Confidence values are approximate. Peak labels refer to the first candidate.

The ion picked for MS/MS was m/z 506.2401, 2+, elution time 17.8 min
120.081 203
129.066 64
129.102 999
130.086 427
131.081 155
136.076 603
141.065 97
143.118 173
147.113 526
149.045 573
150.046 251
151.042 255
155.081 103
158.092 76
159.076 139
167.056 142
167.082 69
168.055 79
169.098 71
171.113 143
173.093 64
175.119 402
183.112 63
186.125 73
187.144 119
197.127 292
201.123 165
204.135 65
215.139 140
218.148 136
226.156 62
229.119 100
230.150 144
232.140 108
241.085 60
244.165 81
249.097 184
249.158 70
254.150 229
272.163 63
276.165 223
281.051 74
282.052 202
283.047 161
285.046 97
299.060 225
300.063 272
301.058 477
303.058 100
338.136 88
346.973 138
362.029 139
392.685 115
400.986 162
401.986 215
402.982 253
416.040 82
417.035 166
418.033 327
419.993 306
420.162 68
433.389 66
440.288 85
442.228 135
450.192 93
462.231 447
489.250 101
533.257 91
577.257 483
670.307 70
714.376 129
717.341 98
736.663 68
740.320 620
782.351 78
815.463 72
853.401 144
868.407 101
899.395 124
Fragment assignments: 175.119 y1 +R; 276.165 y2 +T; 462.231 y4 +GE; 577.257 y5 +D; 740.320 y6 +Y; 853.401 y7 +L; 159.076 b2 +GT; 272.163 b3 +L; 158.092 y1-NH3; 141.065 b2-H2O; 254.150 b3-H2O; 131.081 a2; 244.165 a3; 136.076 immonium Y
Rank 1: GTLYDGETR (99%)
Modifications: none
Precursor mass error: -1.2 ppm
Explained intensity: 26%
Cleavages seen: 6 of 8
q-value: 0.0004
Measured neutral mass: 1010.466 Da
Stretches of unproven order: G1-T2, G6-E7

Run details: The origin of the sample is Arabidopsis thaliana. The study examines how Rubisco large subunit (RbcL) in Arabidopsis is processed at its N-terminus by chloroplast aminopeptidases (MetAP1C, AMPP2) and the acetyltransferase GNAT7. It asks how disrupting this pathway affects Rubisco assembly, stimulation and stability. This dataset is a quantitative proteome analysis related to AMPP2. Digest: trypsin. Fragmentation was carried out by HCD, with Orbitrap Exploris 480 as the instrument.